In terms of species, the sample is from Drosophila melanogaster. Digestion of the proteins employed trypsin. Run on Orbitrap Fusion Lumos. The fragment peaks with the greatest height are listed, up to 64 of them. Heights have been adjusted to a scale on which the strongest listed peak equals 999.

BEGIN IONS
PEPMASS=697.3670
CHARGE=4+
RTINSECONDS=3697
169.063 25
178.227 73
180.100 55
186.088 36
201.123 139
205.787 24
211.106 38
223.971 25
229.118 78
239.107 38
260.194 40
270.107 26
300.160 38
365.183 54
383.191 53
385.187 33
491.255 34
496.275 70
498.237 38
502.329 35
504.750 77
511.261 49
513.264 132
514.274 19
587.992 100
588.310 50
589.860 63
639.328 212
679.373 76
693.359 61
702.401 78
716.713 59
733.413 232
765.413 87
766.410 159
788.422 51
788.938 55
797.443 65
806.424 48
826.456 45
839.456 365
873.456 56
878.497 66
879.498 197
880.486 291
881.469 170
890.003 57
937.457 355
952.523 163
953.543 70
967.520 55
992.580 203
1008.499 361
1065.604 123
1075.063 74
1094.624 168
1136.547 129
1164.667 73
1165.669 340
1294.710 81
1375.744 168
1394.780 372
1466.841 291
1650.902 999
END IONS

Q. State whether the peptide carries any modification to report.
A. Yes: oxidation on M2.

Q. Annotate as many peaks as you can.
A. 260.194 -> y2 +IK; 502.329 -> y4 +EI; 702.401 -> y6 +AE; 839.456 -> y7 +H; 589.860 -> y10^2 +ILI; 1394.780 -> y12 +TD; 733.413 -> y13^2 +A; 797.443 -> y14^2 +Q; 1650.902 -> y15 +G; 716.713 -> y21^3; 511.261 -> b4; 639.328 -> b5 +Q; 937.457 -> b9; 1008.499 -> b10 +A; 504.750 -> b10^2; 1136.547 -> b11 +Q; 788.938 -> y14-NH3^2; 881.469 -> y16-NH3^2; 873.456 -> b9-CH4SO; 186.088 -> internal QG; 201.123 -> internal DI-CO; 229.118 -> internal DI

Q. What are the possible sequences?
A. IM(+15.99)IHQPSGGAQGQATDILIHAEEIIK - 0.99